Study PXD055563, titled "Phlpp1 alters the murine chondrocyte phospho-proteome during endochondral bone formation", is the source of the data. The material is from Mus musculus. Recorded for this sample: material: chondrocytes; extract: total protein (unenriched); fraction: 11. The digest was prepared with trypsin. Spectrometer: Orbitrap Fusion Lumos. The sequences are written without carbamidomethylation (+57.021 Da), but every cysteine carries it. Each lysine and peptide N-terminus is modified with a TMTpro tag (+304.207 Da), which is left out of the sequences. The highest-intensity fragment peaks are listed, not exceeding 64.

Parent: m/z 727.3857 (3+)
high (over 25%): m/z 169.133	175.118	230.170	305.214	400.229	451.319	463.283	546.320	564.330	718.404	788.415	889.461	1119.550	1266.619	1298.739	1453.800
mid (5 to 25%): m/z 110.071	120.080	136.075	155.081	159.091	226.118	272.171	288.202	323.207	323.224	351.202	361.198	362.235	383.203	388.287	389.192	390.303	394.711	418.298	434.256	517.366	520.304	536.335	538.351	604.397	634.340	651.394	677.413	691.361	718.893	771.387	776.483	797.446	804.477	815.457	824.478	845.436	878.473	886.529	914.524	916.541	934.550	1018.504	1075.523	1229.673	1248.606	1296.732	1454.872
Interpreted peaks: y1 (175.118); y3 (400.229); y5 (634.340); y6 (691.361); y7 (788.415); y7++ (394.711); y8 (889.461); y9 (1018.504); y10 (1119.550); y11 (1266.619); b1 (362.235); b2 (463.283); b3 (564.330); b5 (718.404); b6 (815.457); b7 (914.524); y3-NH3 (383.203); y7-NH3 (771.387); y11-H2O (1248.606); b3-H2O (546.320); b6-H2O (797.446); a3 (536.335); a7 (886.529); PG internal (155.081); PQ internal (226.118); PGPV internal (351.202); PGPH internal (389.192); Imm-H (110.071); Imm-F (120.080); whole tag (305.214)
Peptide call: GTTPGPVFTETPGPHPQR
Confidence in the match: 99%
Modified residues: only the fixed ones
Elemental formula: C91[13C]7H151N25[15N]2O29
Calculated monoisotopic mass: 2179.1347 Da
Bond coverage: 14 of 17
Protein match: Receptor-interacting serine/threonine-protein kinase 3 (Ripk3, Q9QZL0)
Residues: 397-414
Protein's organism: Mus musculus
Residues whose order the peaks leave open: P4-G5, P14-H15, P16-Q17